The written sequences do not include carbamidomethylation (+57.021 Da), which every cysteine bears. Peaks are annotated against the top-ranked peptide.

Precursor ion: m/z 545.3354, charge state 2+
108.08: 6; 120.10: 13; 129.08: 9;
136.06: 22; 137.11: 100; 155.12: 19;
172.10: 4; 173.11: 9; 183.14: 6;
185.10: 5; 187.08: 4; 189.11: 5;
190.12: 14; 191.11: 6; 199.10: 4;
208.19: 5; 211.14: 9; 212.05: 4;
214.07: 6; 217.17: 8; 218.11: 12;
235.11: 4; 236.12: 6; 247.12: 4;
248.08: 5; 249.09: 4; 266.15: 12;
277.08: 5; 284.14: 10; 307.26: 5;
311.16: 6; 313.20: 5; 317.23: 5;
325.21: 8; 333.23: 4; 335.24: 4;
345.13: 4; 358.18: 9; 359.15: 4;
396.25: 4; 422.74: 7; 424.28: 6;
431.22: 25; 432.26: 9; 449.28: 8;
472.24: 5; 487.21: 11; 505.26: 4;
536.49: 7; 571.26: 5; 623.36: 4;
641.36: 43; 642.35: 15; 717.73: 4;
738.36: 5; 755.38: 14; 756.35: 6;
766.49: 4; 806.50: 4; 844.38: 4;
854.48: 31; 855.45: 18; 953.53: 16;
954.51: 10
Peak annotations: 120.10 imm F; 137.11 y1-H2O; 155.12 y1; 208.19 a2; 218.11 b2-H2O; 236.12 b2; 266.15 y2-H2O; 284.14 y2; 307.26 a3; 317.23 b3-H2O; 335.24 b3; 431.22 y3; 449.28 b4; 623.36 y5-H2O; 641.36 y5; 738.36 y6-NH3; 755.38 y6; 756.35 y6 isotope; 806.50 b7; 854.48 y7; 855.45 y7 isotope; 953.53 y8; 954.51 y8 isotope
Top candidate: K[+8.0142]VVNPLFEK[+8.0142] [99%]
Theoretical neutral mass: 1088.6565 Da; Bond coverage: 7 of 8; From protein: Large ribosomal subunit protein eL8 (RPL7A, P62424); Order not fixed by the main ion series: P5-L6

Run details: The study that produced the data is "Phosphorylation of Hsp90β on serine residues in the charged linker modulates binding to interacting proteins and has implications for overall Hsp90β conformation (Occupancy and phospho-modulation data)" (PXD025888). Sample from Homo sapiens. Which instrument? Orbitrap Fusion. Fragments were measured at unit resolution, so match them within 0.5 m/z.